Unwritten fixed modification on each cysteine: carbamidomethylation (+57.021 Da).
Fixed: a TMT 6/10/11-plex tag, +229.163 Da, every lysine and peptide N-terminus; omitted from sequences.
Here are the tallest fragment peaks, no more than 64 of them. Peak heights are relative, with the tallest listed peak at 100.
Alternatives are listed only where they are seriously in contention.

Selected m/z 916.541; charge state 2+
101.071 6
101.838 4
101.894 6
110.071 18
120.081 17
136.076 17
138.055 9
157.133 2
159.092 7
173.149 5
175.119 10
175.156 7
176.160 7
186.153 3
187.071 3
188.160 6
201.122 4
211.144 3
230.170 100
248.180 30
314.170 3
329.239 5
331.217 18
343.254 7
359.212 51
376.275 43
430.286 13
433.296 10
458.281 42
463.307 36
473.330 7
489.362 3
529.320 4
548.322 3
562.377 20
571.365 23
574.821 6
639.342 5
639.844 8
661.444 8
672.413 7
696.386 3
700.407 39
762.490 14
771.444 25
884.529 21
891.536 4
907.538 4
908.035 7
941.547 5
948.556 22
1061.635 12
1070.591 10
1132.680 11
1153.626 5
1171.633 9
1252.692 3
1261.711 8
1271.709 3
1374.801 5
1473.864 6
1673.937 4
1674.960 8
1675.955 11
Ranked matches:
1. EVLEALGETVVSK (99%)
Modifications: only the fixed ones | Calculated monoisotopic mass: 1831.0708 Da | Matched intensity: 70% | Source protein: ATP-binding cassette sub-family F member 1 (ABCF1, I3KG41) | Protein positions: 804-816 | Organism: Oreochromis niloticus | Observed mass: 1831.067 Da | Residues whose order the peaks leave open: none
Fragment assignments:
internal GE: 187.071
internal TV: 201.122
cleaved tag: 230.170
internal LEA: 314.170
a1: 331.217
b1: 359.212
y1: 376.275
a2: 430.286
b2: 458.281
y2: 463.307
y3: 562.377
b3: 571.365
y4: 661.444
a4: 672.413
b4: 700.407
y5: 762.490
b5: 771.444
b6: 884.529
y6: 891.536
precursor-18(2+): 907.538
precursor-17(2+): 908.035
b7: 941.547
y7: 948.556
y8: 1061.635
b8: 1070.591
y9: 1132.680
b9-18: 1153.626
b9: 1171.633
b10-18: 1252.692
y10: 1261.711
y11: 1374.801
y12: 1473.864

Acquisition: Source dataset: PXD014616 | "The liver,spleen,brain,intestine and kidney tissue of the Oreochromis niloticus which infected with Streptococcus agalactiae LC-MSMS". The sample originates from Oreochromis niloticus niloticus. Sample conditions: fraction: 10. The protein sample was treated with trypsin for digestion. Note that the data were acquired on Q Exactive with HCD fragmentation.